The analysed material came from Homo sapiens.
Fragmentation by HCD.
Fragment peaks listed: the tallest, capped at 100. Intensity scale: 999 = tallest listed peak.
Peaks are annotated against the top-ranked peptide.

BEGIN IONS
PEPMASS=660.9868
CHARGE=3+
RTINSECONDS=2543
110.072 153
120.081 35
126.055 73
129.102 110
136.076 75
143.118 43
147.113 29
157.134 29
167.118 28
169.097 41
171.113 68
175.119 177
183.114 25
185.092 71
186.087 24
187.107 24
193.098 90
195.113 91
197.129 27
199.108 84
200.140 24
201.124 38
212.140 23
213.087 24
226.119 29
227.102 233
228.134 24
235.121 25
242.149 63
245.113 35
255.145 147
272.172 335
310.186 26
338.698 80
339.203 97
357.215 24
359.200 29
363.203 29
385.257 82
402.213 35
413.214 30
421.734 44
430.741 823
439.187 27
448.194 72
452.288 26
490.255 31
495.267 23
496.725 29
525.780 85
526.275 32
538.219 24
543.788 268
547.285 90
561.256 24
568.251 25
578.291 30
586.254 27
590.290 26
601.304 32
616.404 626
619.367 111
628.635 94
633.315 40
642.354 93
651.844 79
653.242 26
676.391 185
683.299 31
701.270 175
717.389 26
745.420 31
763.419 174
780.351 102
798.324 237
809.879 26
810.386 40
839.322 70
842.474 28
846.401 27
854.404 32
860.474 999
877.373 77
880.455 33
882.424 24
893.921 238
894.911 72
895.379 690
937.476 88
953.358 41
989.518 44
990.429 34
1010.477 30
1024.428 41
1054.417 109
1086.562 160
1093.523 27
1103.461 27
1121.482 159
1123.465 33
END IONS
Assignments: imm. H 110.072; a2 167.118; internal PA 169.097; y1 175.119; internal PS 185.092; internal AGG 186.087; b2 195.113; internal PE-CO 199.108; internal DP 213.087; internal PAG 226.119; internal PE 227.102; internal PH 235.121; y2-NH3 255.145; y2 272.172; y5²⁺ 310.186; y6²⁺ 338.698; b4 363.203; y3 385.257; b5-H2O 402.213; y8-H2O²⁺ 421.734; y8²⁺ 430.741; y9²⁺ 495.267; y10²⁺ 543.788; b7 578.291; y11²⁺ 601.304; y5 619.367; y19³⁺ 628.635; y6 676.391; y7-H2O 745.420; y7 763.419; b9 780.351; y16²⁺ 809.879; y16²⁺ iso1 810.386; y8-H2O 842.474; y8 860.474; b10-H2O 877.373; y18²⁺ 893.921; b19-H2O²⁺ 894.911; b10 895.379; y9 989.518; y10 1086.562; b12-H2O 1103.461; b12 1121.482
Candidates, best first:
1. PPPAGGTSDDPEPSGPHLPR (confident, 99%)
Molecular formula: C85H129N25O30 | Calculated monoisotopic mass: 1979.9337 Da | Error: +2.4 ppm | Matched intensity: 64% | Cleavages seen: 14 of 19 | Organism: Homo sapiens | Measured neutral mass: 1979.939 Da | Residues whose order the peaks leave open: P3-A4, G5-T7, S8-D9, P16-H17